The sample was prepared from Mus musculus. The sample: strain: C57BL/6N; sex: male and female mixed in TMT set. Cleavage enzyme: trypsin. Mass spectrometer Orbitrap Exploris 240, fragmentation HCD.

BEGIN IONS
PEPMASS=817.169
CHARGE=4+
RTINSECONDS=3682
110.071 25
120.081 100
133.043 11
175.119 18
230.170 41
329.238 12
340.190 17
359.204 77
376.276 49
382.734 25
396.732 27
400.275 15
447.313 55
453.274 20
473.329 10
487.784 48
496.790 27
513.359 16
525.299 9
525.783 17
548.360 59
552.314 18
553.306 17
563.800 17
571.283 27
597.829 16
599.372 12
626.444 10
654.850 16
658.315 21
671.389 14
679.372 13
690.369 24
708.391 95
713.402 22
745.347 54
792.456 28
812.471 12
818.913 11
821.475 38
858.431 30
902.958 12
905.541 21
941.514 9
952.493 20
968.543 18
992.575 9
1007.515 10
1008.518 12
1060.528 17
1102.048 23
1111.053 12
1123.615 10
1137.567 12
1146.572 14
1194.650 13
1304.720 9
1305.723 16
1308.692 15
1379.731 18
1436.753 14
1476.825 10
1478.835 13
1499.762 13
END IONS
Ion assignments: 120.081 -> F immonium; 708.391 -> y4; 548.360 -> y3; 447.313 -> y2; 376.276 -> y1; 487.784 -> b8-H2O 2+; 230.170 -> tag ion; 821.475 -> y5; 792.456 -> b6; 396.732 -> b6 2+; 496.790 -> b8 2+; 110.071 -> H immonium; 690.369 -> b12 2+; 905.541 -> b7; 453.274 -> b7 2+; 968.543 -> y6; 1379.731 -> b12; 553.306 -> b9-H2O 2+; 340.190 -> b5 2+; 597.829 -> b10 2+; 654.850 -> b11 2+; 1308.692 -> b11; 1436.753 -> b13; 679.372 -> b5; 1194.650 -> b10; 133.043 -> C(cam) immonium; 1123.615 -> b9; 525.299 -> b3; 992.575 -> b8
Top candidate: (tmt)-HTGPGILSMANAGP(ox)NTNGSQFFIC(cam)TAK(tmt)
Probability: 0.99
Source protein: Peptidyl-prolyl cis-trans isomerase A (Ppia, P17742) | Observed mass: 3264.647 Da
Probable second peptide in the scan: (tmt)-VALIGSPVDLTYR [z=2] - 175.119 -> y1; 400.275 -> b2; 513.359 -> b3; 552.314 -> y4; 626.444 -> b4; 1007.515 -> y9; 1304.720 -> y12